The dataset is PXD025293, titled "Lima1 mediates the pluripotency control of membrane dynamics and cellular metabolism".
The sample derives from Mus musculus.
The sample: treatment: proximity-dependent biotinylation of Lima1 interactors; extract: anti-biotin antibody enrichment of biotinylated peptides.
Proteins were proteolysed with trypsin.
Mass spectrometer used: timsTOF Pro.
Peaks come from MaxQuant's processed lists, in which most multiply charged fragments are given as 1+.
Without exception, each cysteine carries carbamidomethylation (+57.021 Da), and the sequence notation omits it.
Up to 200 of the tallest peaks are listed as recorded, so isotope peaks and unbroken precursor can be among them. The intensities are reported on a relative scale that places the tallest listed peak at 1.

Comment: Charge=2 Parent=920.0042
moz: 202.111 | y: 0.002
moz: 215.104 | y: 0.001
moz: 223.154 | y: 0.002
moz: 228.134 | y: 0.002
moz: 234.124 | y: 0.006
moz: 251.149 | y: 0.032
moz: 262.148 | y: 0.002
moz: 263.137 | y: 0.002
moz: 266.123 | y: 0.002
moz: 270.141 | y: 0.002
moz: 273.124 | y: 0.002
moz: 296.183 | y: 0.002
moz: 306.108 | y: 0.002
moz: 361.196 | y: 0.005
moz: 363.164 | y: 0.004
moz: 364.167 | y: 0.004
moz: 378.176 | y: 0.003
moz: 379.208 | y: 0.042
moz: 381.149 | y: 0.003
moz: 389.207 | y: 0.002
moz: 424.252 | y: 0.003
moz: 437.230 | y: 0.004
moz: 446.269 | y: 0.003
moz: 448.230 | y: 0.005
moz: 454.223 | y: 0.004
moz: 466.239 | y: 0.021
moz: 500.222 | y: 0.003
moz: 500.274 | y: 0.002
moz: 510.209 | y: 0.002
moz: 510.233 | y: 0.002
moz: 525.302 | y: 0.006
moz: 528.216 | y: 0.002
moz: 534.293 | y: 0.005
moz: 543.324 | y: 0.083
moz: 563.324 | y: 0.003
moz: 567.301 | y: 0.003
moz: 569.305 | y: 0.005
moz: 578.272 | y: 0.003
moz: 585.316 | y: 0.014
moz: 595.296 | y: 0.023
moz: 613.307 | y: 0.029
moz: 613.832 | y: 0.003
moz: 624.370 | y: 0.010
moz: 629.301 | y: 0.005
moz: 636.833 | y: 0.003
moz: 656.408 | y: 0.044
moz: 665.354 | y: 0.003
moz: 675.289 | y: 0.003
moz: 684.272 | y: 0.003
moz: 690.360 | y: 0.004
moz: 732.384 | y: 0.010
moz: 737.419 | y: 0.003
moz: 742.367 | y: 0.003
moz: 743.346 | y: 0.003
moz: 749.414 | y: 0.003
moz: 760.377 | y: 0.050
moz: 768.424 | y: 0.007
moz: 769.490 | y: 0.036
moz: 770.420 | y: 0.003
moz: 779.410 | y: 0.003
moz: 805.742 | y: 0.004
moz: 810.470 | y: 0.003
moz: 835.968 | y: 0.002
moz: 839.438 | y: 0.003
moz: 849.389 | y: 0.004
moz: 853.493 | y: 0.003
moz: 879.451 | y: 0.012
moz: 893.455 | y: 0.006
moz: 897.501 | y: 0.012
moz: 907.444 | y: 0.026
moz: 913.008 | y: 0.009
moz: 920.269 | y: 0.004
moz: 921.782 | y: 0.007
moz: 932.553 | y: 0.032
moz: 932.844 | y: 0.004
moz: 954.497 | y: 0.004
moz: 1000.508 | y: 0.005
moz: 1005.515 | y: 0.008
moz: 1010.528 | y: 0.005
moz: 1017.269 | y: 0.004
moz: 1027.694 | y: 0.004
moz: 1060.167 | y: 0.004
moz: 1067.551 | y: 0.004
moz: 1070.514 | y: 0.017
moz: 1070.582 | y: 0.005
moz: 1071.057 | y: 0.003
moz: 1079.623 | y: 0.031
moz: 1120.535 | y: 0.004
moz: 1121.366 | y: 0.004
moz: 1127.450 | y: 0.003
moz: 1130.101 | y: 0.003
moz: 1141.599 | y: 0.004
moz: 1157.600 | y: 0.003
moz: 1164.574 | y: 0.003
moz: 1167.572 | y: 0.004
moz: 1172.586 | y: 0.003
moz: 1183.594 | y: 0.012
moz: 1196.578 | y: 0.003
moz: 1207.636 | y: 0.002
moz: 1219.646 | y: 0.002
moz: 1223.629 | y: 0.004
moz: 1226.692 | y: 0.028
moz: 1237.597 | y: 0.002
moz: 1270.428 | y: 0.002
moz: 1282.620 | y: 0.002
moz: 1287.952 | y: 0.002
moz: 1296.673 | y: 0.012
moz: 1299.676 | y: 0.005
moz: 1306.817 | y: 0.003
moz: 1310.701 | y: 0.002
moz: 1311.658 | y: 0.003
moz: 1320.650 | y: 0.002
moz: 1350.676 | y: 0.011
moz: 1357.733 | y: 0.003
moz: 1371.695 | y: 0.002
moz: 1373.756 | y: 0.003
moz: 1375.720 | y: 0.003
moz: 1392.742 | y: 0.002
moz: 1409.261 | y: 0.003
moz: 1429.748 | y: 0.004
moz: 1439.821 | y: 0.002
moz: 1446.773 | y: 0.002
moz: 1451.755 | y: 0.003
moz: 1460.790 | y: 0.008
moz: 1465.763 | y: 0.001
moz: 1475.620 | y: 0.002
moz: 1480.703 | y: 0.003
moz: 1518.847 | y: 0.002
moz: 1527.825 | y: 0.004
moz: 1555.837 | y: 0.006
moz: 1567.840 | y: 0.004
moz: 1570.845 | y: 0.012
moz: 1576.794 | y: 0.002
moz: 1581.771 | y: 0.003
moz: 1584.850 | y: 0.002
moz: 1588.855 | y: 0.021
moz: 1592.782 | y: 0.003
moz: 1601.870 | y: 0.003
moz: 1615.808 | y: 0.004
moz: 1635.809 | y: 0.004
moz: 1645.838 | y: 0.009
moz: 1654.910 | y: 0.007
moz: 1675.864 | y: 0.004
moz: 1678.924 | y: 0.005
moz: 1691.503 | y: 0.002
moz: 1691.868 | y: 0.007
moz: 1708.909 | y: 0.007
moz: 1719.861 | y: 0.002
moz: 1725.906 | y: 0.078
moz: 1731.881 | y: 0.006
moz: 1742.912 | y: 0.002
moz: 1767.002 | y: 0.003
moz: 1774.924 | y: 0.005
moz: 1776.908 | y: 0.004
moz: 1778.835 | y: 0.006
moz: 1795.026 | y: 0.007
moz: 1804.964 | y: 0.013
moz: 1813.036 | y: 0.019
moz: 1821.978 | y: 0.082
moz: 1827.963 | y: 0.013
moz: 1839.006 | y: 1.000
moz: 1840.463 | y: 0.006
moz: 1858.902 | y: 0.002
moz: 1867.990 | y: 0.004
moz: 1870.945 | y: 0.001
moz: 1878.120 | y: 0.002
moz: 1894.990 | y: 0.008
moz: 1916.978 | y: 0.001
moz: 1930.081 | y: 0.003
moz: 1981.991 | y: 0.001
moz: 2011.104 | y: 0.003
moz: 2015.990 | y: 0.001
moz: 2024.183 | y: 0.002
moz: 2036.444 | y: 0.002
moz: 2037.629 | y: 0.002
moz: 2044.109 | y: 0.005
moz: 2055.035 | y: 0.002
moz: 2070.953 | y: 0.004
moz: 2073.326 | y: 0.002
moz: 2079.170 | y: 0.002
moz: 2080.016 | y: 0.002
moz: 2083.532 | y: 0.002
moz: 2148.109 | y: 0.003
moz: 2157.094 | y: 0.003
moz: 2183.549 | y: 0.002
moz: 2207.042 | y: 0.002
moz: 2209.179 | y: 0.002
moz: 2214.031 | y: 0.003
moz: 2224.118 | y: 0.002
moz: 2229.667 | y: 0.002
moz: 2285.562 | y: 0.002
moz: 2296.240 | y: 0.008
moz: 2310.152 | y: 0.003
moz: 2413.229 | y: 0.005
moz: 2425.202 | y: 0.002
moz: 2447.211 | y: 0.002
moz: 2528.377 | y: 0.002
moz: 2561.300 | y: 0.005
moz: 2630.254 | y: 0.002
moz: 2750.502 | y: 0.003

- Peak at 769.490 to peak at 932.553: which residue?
  Gap 163.063: tyrosine (Y), residue mass 163.063.

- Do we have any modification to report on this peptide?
  The answer is no.

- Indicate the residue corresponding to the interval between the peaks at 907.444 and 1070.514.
  It works out to 163.070, which fits tyrosine (Y) (residue mass 163.063).

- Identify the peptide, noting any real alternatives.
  {"LHQSFFFYLLPALSR": "very high"}

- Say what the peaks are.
  * 262.148 = y(2)
* 446.269 = y(4)
* 543.324 = y(5)
* 656.408 = y(6)
* 769.490 = y(7)
* 932.553 = y(8)
* 1079.623 = y(9)
* 1226.692 = y(10)
* 1373.756 = y(11)
* 1460.790 = y(12)
* 1588.855 = y(13)
* 1725.906 = y(14)
* 251.149 = b(2)
* 379.208 = b(3)
* 466.239 = b(4)
* 613.307 = b(5)
* 760.377 = b(6)
* 907.444 = b(7)
* 454.223 = b(7) 2+
* 1070.514 = b(8)
* 1183.594 = b(9)
* 1296.673 = b(10)
* 1570.845 = y(13)-H2O
* 361.196 = b(3)-H2O
* 448.230 = b(4)-H2O
* 595.296 = b(5)-H2O
* 742.367 = b(6)-H2O
* 743.346 = b(6)-NH3
* 1375.720 = b(11)-H2O
* 223.154 = a(2)
* 585.316 = a(5)
* 732.384 = a(6)
* 879.451 = a(7)
* 363.164 = internal-QSF
* 500.222 = internal-HQSF
* 510.233 = internal-QSFF